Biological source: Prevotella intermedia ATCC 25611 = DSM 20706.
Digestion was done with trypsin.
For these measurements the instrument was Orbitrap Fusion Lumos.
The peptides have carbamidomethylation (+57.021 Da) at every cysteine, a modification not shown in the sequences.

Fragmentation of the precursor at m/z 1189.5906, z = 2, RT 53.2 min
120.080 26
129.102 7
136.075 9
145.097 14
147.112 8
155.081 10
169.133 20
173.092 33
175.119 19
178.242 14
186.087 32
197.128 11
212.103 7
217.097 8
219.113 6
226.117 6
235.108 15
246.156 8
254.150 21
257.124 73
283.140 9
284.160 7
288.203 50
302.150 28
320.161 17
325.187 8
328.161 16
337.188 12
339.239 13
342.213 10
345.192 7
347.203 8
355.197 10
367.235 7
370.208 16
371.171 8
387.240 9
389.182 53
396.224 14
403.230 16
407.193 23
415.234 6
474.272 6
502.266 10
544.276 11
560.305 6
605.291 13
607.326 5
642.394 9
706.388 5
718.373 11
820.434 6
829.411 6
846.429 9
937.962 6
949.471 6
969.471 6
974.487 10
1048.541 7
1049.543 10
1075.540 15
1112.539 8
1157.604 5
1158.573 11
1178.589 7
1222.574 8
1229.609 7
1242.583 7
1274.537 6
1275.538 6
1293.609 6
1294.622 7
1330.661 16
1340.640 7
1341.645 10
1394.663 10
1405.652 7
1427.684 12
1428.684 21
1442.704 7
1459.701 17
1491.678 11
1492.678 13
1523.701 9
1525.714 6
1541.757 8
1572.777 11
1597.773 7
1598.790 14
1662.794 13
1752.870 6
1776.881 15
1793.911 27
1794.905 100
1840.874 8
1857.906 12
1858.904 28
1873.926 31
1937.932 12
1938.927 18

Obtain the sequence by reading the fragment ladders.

The precursor ion (m/z 1189.5906, charge 2+) has a neutral mass of 2377.167 Da.

y ladder, starting at 19.018 for water plus a proton, read from the C-terminus:
y1 175.119: +156.101 = R
y2 288.203: +113.084 = L/I
y3 403.230: +115.027 = D
y5 605.291: +202.061 = a gap consistent with A + M, or D + S
y6 718.373: +113.082 = L/I
y7 846.429: +128.056 = Q
y8 974.487: +128.058 = Q
y9 1075.540: +101.053 = T
y10 1222.574: +147.034 = M(+15.99)
y11 1293.609: +71.035 = A
y12 1394.663: +101.054 = T
y13 1523.701: +129.038 = E
y ion 1840.874: +317.173 = a gap, left open
y ion 1937.932: +97.058 = P
Beyond the last y ion, up to the whole peptide (MH+): 440.24 = a gap, left open

Stepping through the b ions from the N-terminus, beginning from a proton (1.007):
b2 186.087: +185.080 = a gap consistent with A + N, or G + Q
b3 257.124: +71.037 = A
b4 370.208: +113.084 = L/I

Between the cleavages of b 370.208 and y 1937.932, by the precursor mass: 71.04 = A

Combined: [gap 185.080]ALAP[gap 317.173]ETAM[Oxidation]TQQL[gap 202.061]DLR. These steps give only the mass of each gap. Leu and Ile weigh the same, so both are written L.

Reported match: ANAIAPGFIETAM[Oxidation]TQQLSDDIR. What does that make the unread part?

185.080: AN, 185.080 by calculation
317.173: GFI, 317.174 by calculation
202.061: SD, 202.059 by calculation
Its calculated mass is 2377.158 Da, and the precursor gives 2377.167.

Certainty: very high
Identified fragments: imm. F = 120.080 | y1 = 175.119 | b2 = 186.087 | int APG = 226.117 | b3 = 257.124 | y2 = 288.203 | int PGF = 302.150 | a4 = 342.213 | b4 = 370.208 | y3 = 403.230 | int PGFI = 415.234 | int PGFIE = 544.276 | y5 = 605.291 | y6 = 718.373 | y7-NH3 = 829.411 | y7 = 846.429 | y17++ = 969.471 | y8 = 974.487 | y9 = 1075.540 | y10-CH4SO = 1158.573 | y10 = 1222.574 | y11-CH4SO = 1229.609 | y11 = 1293.609 | y11 isotope = 1294.622 | y12-CH4SO = 1330.661 | y12 = 1394.663 | y13-CH4SO = 1459.701 | y13 = 1523.701 | y14-CH4SO = 1572.777 | y16-CH4SO = 1776.881 | y16 = 1840.874 | y17-CH4SO = 1873.926 | y17 = 1937.932 | y17 isotope = 1938.927
Looks chimeric with: TAFSIPVGISYEYENVM[Oxidation]LTAR, charge 2, m/z 1189.09; its peaks: b2 = 173.092 | y2 = 246.156 | b3 = 320.161 | y3 = 347.203 | b4 = 407.193 | y5 = 607.326 | y6 = 706.388 | y7 = 820.434 | y8 = 949.471 | y9 = 1112.539 | y12 = 1491.678 | y16 = 1857.906